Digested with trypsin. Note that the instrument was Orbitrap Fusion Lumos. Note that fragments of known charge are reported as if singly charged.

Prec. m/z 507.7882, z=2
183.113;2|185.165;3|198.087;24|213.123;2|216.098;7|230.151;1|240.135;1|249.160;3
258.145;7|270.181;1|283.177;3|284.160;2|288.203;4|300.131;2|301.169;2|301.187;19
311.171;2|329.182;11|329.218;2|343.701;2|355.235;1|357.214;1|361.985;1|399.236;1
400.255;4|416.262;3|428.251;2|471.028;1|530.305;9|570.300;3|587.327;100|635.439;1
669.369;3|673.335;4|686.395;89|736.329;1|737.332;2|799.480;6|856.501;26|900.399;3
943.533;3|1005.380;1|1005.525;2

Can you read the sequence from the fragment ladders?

Precursor m/z 507.7882 at 2+ works out to 1013.562 Da neutral mass.

Take water plus a proton (19.018) as the start and read the y series from the C-terminus:
y2 288.203: +269.185 = perhaps L/I + R (order unknown)
y3 416.262: +128.059 = Q
y4 530.305: +114.043 = N
y5 587.327: +57.022 = G
y6 686.395: +99.068 = V
y7 799.480: +113.085 = L/I
y8 856.501: +57.021 = G
y9 943.533: +87.032 = S
The gap from the last y ion to the whole peptide (MH+) is 71.04, which corresponds to A

b-ion ladder, read starting at the N-terminus, from a single proton (1.007):
b(n) 216.098: +215.091 = perhaps N + T, or Q + S (order unknown)
b(n) 329.182: +113.084 = L/I
b(n) 428.251: +99.069 = V

The steps fix ASGLVGNQ<gap 269.185>, where a mass stands for residues that they leave open. L stands for leucine or isoleucine, which have the same mass.

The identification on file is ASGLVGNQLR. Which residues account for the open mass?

LR weighs 269.185, for the gap of 269.185.
Whole peptide: calculated 1013.562 Da, measured 1013.562.

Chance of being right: 99%
Assignments:
- y2, 288.20
- y3, 416.26
- y4, 530.31
- y5, 587.33
- y6, 686.40
- y6^2, 343.70
- y7, 799.48
- y8, 856.50
- y9, 943.53
- b3, 216.10
- b4, 329.18
- b5, 428.25
- y3-17, 399.24
- y5-17, 570.30
- y6-17, 669.37
- b3-18, 198.09
- b4-18, 311.17
- a4, 301.19
- a5, 400.26
- internal SGL-18, 240.14
- internal SGL, 258.15
- internal GLV, 270.18
- internal GNQ, 300.13
- internal SGLV, 357.21